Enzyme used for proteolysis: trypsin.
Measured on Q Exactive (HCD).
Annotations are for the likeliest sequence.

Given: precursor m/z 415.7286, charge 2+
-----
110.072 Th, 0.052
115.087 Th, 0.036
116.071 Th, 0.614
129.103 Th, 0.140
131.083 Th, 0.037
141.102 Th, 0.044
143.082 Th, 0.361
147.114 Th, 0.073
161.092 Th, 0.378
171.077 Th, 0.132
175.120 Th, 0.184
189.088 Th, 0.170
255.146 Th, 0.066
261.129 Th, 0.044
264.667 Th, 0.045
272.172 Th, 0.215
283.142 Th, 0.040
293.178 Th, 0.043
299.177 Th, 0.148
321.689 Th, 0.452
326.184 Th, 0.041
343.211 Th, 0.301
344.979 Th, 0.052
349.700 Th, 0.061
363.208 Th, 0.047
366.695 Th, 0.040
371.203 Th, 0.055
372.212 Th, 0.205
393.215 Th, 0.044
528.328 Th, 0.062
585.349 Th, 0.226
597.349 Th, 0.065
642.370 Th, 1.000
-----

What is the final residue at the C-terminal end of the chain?
Arginine (R)

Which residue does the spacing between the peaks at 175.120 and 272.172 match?
Observed 97.052, residue mass 97.053, matched to proline (P).

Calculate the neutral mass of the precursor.
Multiplying (m/z − 1.00728) by 2 gives a neutral mass of 829.443 Da.

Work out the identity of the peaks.
161.092 = a2, 171.077 = b2-18, 175.120 = y1, 189.088 = b2, 255.146 = y2-17, 264.667 = y4(2+), 272.172 = y2, 293.178 = y5(2+), 321.689 = y6(2+), 326.184 = y3-17, 343.211 = y3, 363.208 = y7-18(2+), 371.203 = internal GGK[+57.0215]A, 372.212 = y7(2+), 528.328 = y4, 585.349 = y5, 642.370 = y6

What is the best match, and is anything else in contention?
STGGK[+57.0215]APR (confidence 90%)

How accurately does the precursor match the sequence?
The theoretical value, m/z 415.7276, yields a relative error of +2.4 ppm.

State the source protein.
Histone H3.3 (H3-3A, P84243), residues 11 to 18 (not unique: other genes encoding it, 5).

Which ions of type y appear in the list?
y1, y2, y3, y4, y5, y6 and y7.

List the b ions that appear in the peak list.
b2.